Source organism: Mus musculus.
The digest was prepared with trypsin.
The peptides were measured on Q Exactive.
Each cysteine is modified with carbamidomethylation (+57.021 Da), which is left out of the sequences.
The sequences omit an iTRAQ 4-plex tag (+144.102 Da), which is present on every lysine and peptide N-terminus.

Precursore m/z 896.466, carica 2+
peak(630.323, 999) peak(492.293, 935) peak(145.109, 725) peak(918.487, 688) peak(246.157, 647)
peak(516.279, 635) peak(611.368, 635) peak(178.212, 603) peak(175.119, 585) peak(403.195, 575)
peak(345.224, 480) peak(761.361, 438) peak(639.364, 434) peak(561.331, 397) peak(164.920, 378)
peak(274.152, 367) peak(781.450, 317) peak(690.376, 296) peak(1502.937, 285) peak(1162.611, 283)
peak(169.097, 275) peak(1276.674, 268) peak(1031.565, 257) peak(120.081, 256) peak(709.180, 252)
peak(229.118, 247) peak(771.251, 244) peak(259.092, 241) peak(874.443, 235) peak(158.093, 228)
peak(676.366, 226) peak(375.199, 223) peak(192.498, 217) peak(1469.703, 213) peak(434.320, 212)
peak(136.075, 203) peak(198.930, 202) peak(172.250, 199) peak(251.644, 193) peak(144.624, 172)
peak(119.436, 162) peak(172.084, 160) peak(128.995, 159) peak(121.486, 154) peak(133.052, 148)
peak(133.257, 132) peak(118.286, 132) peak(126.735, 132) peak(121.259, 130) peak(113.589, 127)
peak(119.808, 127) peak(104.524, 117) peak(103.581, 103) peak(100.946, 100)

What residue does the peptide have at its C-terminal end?
Arginine, i.e. R.

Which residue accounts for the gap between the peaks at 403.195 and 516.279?
The spacing of 113.084 matches leucine or isoleucine (L/I), whose residue mass is 113.084.

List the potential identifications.
* EELNMIVEEVSSIR | 0.99

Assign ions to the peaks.
intact tag 145.11
y1-NH3 158.09
y1 175.12
VE internal 229.12
a1 246.16
EE internal 259.09
b1 274.15
a2 375.20
b2 403.20
b3 516.28
y5 561.33
b4 630.32
y6 690.38
b5 761.36
b6 874.44
y8 918.49
y9 1031.57
y10 1162.61

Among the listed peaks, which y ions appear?
y1, y5, y6, y8, y9 and y10.

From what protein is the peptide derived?
Cation channel sperm-associated protein 4 (Catsper4, Q8BVN3), residues 371 to 384.

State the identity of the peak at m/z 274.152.
m/z 274.152: b1, the first residue (E), charge 1+.